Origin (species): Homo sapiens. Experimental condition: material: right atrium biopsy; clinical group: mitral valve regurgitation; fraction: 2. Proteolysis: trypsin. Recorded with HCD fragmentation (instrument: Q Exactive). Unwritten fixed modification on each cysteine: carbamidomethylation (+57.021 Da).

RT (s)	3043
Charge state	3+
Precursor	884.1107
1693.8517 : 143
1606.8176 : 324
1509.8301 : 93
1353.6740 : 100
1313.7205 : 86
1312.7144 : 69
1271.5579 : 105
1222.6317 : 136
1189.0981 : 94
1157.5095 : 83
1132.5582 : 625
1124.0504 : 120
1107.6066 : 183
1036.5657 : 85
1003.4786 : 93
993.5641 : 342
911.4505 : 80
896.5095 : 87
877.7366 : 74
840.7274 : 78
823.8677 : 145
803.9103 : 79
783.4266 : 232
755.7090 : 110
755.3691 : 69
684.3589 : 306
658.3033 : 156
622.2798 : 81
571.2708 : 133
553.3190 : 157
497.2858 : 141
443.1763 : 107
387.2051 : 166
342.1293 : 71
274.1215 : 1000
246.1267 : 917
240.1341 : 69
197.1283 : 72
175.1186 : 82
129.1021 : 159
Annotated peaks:
175.12 y1+
246.13 a2+
274.12 b2+
342.13 int PN[Deamidated]E
387.21 b3+
443.18 int PN[Deamidated]ET
497.29 y8++
553.32 y4+
571.27 int PN[Deamidated]ETK
658.30 int PN[Deamidated]ETKS
684.36 y5+
783.43 y6+
803.91 y14++
896.51 y7+
993.56 y8+
1107.61 y9+
1124.05 y20-NH3++
1132.56 y20++
1189.10 y21++
1222.63 y10+
1353.67 y11+
1606.82 y14+
1693.85 y15+
Proposed sequence: CIIPN[Deamidated]ETKSPGVMDNPLVMHQLR
P(correct): 0.90
Modifications: deamidation on N5
Error: +1.0 ppm
Cleavages seen: 13 of 22
From protein: Myosin-7 (MYH7, P12883)
Neutral mass: 2649.310 Da